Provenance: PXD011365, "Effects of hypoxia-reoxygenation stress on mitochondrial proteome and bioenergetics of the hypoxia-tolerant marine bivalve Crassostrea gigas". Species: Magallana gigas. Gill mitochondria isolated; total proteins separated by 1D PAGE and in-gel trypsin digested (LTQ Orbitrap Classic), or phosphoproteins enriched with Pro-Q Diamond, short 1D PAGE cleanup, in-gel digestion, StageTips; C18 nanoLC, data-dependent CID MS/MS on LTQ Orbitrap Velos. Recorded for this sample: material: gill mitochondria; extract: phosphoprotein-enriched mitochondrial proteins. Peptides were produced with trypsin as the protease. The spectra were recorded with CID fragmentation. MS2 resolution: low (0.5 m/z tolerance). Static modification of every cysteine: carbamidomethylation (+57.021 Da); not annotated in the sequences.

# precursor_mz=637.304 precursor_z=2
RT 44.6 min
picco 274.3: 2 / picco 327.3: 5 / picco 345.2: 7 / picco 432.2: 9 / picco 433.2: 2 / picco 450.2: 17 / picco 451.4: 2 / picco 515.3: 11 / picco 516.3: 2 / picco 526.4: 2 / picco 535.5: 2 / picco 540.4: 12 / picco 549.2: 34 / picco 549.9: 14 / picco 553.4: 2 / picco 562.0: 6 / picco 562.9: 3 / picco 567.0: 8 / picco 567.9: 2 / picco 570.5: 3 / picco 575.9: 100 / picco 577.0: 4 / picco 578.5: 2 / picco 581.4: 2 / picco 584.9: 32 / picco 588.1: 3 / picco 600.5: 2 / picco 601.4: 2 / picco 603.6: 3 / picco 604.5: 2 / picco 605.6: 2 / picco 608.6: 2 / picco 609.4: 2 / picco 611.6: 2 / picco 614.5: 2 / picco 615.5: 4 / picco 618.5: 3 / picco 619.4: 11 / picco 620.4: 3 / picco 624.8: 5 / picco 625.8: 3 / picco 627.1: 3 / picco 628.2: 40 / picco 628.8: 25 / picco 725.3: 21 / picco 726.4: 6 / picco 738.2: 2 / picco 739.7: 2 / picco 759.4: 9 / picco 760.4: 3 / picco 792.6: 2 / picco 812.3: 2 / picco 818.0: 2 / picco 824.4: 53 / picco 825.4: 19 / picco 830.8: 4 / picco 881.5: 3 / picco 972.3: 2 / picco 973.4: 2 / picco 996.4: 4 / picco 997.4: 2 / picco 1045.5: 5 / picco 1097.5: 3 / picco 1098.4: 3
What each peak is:
| m/z | ion |
|---|---|
| 432.2 | y(5)-H2O or b(8)-H2O^2+ |
| 450.2 | y(5) |
| 451.4 | y(5) M+1 |
| 515.3 | b(4) |
| 516.3 | b(4) M+1 |
| 540.4 | b(10)-H2O^2+ |
| 549.2 | y(6) |
| 575.9 | b(11)-H2O^2+ |
| 584.9 | b(11)^2+ |
| 628.2 | parent-H2O^2+ |
| 725.3 | b(6) |
| 726.4 | b(6) M+1 |
| 759.4 | y(8) |
| 760.4 | y(8) M+1 |
| 824.4 | b(7) |
| 825.4 | b(7) M+1 |
| 881.5 | b(8) |
| 996.4 | b(9) |
| 997.4 | b(9) M+1 |
| 1097.5 | b(10) |
| 1098.4 | b(10) M+1 |
Shortlist:
* RDENPIVGDTAS, probability 0.99
Mods: none; Bond coverage: 7 of 11; Measured neutral mass: 1272.593 Da; Specificity: one end was not made by the enzyme